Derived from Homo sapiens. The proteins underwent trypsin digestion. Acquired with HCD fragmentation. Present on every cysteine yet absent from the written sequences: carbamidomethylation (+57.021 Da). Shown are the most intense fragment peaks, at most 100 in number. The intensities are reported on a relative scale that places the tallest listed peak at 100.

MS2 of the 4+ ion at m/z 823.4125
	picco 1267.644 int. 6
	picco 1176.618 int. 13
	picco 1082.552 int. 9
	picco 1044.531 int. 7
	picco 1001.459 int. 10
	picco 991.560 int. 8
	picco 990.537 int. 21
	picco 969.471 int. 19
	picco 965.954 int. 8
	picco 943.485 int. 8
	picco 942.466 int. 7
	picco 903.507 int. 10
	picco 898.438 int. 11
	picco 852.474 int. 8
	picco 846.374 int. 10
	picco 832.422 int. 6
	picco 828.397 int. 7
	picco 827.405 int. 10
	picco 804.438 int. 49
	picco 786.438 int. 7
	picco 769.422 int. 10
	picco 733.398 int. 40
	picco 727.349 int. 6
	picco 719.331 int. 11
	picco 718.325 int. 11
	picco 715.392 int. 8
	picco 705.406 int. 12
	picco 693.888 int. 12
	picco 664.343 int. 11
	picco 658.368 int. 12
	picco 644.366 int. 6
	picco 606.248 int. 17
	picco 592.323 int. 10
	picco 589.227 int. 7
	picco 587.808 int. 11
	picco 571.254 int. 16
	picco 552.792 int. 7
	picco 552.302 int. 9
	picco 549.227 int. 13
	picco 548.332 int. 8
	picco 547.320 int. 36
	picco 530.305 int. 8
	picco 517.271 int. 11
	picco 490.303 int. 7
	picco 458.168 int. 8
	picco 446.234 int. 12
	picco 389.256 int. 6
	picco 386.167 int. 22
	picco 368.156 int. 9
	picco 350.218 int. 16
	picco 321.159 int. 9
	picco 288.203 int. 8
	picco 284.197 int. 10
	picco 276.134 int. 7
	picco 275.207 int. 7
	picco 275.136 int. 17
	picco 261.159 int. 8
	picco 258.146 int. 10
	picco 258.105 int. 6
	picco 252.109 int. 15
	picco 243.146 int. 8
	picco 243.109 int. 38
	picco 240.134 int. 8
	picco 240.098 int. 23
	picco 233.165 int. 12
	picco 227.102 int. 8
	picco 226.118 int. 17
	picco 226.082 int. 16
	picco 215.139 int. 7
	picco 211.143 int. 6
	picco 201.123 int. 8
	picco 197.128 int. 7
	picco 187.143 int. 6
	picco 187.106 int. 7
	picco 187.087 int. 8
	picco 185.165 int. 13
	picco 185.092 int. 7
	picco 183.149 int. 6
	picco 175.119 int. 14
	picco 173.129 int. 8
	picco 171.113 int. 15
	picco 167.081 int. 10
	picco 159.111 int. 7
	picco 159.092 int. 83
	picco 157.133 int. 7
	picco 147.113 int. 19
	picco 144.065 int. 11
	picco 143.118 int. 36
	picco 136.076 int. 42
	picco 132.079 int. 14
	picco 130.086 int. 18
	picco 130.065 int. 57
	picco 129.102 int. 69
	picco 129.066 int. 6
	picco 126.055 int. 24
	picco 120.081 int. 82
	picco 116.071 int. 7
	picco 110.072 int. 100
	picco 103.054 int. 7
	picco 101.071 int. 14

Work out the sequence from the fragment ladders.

The uncharged mass of the precursor at m/z 823.4125 (4+) is 3289.621 Da.

The y ladder begins at 19.018 (water plus a proton) and is read from the C-terminus:
y1 147.113: +128.095 = K
y2 275.207: +128.094 = K
y3 389.256: +114.049 = N
y4 490.303: +101.047 = T
y5 547.320: +57.017 = G
y6 733.398: +186.078 = W
y7 804.438: +71.040 = A
y8 903.507: +99.069 = V
y9 990.537: +87.030 = S
y10 1176.618: +186.081 = W
Delta (MH+ - last y): 2114.01 = an open gap

b-ion ladder, read starting at the N-terminus, from a single proton (1.007):
b1 144.065: +143.058 = T with the terminal +42.01
b2 258.105: +114.040 = N
b3 386.167: +128.062 = Q
b4 549.227: +163.060 = Y
b5 606.248: +57.021 = G
b6 719.331: +113.083 = L/I
b7 832.422: +113.091 = L/I

From b 832.422, y 1176.618 and the neutral mass: 1282.60 = an open gap

Reading, N- to C-terminus: [+42.0106]-TNQYGLL[gap 1282.60]WSVAWGTNKK (unresolved stretches are given as masses). L is written for L/I.

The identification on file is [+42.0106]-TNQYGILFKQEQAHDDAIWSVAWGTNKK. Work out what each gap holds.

1282.60 Da is FKQEQAHDDAI, whose residues add up to 1282.594.
Its calculated mass is 3289.616 Da, and the precursor gives 3289.621.

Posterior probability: 99%
Assignments:
mz,ion
101.071,immonium Q
110.072,immonium H
116.071,a1
120.081,immonium F
129.102,y1-H2O
130.086,y1-NH3
136.076,immonium Y
143.118,int GI-CO
144.065,b1
147.113,y1
159.092,immonium W
159.111,int SV-CO
171.113,int GI
187.106,int SV
233.165,int LF-CO
240.098,b2-H2O
240.134,int SVA-H2O
243.109,int NQ
243.146,int NK
258.105,b2
258.146,int SVA
261.159,int LF
275.207,y2
284.197,int GIL
368.156,b3-H2O
386.167,b3
389.256,y3
490.303,y4
547.320,y5
549.227,b4
589.227,b5-NH3
606.248,b5
715.392,y6-H2O
719.331,b6
733.398,y6
786.438,y7-H2O
804.438,y7
832.422,b7
903.507,y8
965.954,b16++
990.537,y9
1001.459,b17++
1176.618,y10